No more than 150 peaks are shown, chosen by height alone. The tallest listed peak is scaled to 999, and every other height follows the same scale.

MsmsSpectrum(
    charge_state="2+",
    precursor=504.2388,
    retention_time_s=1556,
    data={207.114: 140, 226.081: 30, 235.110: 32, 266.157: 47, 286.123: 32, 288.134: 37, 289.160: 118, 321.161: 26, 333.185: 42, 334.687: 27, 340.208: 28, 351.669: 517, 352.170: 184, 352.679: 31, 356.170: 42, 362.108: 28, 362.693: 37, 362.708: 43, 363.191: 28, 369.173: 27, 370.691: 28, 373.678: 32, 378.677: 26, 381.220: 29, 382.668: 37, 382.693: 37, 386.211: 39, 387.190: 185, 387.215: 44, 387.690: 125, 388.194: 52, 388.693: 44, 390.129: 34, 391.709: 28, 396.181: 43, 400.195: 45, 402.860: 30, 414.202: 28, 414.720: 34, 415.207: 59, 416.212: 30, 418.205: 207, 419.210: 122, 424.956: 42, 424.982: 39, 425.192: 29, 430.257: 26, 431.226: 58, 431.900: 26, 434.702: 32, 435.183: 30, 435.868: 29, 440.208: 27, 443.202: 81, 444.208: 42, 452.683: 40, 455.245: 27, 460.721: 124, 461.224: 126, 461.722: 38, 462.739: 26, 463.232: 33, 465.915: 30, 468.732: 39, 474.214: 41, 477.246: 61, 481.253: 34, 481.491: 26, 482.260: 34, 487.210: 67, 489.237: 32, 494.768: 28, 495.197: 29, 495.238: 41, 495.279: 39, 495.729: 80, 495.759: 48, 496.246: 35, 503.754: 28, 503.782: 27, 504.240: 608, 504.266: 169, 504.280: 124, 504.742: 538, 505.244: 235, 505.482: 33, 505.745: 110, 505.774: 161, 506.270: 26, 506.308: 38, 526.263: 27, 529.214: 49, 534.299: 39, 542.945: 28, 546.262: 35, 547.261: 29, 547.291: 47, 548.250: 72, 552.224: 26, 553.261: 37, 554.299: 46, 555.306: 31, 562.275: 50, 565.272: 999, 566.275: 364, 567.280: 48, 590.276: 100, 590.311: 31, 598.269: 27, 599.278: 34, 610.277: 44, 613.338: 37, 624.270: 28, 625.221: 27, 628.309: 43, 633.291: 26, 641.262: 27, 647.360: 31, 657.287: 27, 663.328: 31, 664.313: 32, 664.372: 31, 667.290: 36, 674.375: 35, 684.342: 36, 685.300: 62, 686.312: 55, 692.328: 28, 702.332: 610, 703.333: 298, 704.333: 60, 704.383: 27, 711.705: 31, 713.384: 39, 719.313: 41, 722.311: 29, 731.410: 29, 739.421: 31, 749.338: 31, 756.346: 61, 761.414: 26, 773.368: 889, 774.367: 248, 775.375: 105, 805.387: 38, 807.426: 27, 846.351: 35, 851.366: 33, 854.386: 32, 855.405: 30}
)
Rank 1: SFAHFENR
Confidence: secure
Alternative assignments: none found
Mass error: +1.0 ppm
Species: Phocaeicola dorei
Observed mass: 1006.463 Da
Residues the ladder does not order: N7-R8
Fragment assignments: a2 = 207.114; b2 = 235.110; b3-H2O = 288.134; y2 = 289.160; y5^2 = 351.669; y5^2 M+1 = 352.170; int. FAH = 356.170; y6-NH3^2 = 378.677; y6^2 = 387.190; y6^2 M+1 = 387.690; y6^2 M+2 = 388.194; y6^2 M+3 = 388.693; y3-H2O = 400.195; a4 = 415.207; a4 M+1 = 416.212; y3 = 418.205; y3 M+1 = 419.210; b4-H2O = 425.192; b4 = 443.202; b4 M+1 = 444.208; y7^2 = 460.721; y7^2 M+1 = 461.224; y7^2 M+2 = 461.722; p-H2O^2 = 495.238; p-NH3^2 = 495.729; p^2 = 504.240; p^2 M+1 = 504.742; p^2 M+2 = 505.244; p^2 M+3 = 505.745; y4-H2O = 547.261; y4-NH3 = 548.250; a5 = 562.275; y4 = 565.272; y4 M+1 = 566.275; y4 M+2 = 567.280; b5 = 590.276; y5-NH3 = 685.300; y5 = 702.332; y5 M+1 = 703.333; y5 M+2 = 704.333; b6 = 719.313; y6-NH3 = 756.346; y6 = 773.368; y6 M+1 = 774.367; y6 M+2 = 775.375

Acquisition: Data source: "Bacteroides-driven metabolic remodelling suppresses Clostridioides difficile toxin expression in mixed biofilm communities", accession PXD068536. The sample was sourced from Phocaeicola dorei CL02T00C15. Sample details: strain: CL02T00C15; medium: SAB+ broth. Protease for the digest: trypsin. Spectra were acquired on timsTOF Pro.